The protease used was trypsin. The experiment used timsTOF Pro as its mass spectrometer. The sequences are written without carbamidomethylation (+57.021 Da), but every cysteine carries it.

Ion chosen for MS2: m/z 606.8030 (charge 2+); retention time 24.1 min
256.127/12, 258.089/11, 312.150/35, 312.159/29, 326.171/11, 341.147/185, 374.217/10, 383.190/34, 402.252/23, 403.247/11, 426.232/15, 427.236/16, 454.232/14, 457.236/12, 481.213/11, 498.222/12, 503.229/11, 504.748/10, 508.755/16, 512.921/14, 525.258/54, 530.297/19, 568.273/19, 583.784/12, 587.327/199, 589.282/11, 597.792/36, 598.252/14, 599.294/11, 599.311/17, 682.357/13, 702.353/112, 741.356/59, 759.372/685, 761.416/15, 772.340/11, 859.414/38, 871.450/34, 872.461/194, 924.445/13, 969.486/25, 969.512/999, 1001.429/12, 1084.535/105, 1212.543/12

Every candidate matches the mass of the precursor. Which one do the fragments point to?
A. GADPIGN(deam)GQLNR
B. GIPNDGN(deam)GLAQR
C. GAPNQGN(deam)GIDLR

GADPIGN(deam)GQLNR, labeled A.

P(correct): 0.99
Annotation:
internal-DPI: 326.17
b4: 341.15
internal-DPIG: 383.19
y3: 402.25
b5: 454.23
y4: 530.30
internal-PIGN(deam)GQ: 568.27
y5: 587.33
parent-H2O²⁺: 597.79
y6: 702.35
y7: 759.37
y8: 872.46
b10: 924.45
y9: 969.51
y10: 1084.54